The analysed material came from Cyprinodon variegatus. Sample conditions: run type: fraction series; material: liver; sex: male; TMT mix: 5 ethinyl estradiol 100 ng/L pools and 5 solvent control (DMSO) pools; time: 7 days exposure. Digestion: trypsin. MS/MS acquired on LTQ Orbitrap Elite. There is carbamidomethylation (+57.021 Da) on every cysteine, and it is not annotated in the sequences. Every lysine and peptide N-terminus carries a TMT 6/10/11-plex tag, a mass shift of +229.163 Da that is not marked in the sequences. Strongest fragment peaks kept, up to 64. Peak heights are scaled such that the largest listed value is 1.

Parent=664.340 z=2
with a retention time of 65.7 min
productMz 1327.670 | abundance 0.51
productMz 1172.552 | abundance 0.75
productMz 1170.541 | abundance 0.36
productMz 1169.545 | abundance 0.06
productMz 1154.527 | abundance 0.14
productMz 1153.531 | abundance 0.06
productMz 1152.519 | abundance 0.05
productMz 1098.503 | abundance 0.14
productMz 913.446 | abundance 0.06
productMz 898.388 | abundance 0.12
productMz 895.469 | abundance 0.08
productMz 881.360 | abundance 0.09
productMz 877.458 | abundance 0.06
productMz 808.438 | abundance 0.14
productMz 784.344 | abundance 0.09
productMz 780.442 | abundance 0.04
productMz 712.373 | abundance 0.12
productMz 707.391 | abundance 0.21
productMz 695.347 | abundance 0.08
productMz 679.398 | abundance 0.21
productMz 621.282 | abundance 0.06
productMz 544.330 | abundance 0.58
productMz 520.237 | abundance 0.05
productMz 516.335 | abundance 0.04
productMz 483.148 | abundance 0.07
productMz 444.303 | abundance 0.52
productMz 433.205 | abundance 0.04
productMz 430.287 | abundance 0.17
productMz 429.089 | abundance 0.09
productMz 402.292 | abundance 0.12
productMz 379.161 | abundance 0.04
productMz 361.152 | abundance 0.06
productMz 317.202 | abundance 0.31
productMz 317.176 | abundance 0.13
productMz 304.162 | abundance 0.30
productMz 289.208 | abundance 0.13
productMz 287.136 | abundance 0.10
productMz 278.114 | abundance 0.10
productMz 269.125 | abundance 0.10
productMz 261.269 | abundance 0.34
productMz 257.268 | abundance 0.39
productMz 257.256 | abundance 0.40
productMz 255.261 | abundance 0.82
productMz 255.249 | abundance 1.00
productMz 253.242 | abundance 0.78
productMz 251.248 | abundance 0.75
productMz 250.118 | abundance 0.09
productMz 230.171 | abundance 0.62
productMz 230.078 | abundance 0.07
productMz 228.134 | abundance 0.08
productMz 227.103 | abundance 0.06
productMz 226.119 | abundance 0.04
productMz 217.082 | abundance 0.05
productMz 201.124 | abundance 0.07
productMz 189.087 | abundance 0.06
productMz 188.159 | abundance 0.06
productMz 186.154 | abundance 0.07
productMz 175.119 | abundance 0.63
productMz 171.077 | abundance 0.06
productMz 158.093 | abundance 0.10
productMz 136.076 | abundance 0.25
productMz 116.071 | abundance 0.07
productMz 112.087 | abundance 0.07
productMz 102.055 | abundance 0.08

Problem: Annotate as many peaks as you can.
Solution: 175.119 is y_1, 230.171 is intact tag, 544.330 is b_3, 1327.670 is parent, 317.202 is b_1, 304.162 is y_2, 136.076 is Imm-Y, 679.398 is a_4, 707.391 is b_4, 430.287 is b_2, 808.438 is b_5, 289.208 is a_1, 402.292 is a_2, 898.388 is y_7, 158.093 is y_1-NH3, 287.136 is y_2-NH3, 784.344 is y_6, 881.360 is y_7-NH3, 895.469 is b_6, 102.055 is Imm-E, 112.087 is Imm-R-NH3, 877.458 is b_6-H2O, 621.282 is y_5, 361.152 is internal NYT-H2O, 520.237 is y_4, 516.335 is a_3, 433.205 is y_3, 379.161 is internal NYT, 780.442 is a_5

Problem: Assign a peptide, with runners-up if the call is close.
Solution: SINYTSEER
How sure: high
Alternative assignments: nothing close

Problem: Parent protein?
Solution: Major facilitator superfamily domain containing 8 (A0A3Q2CDI7), residues 241 to 249.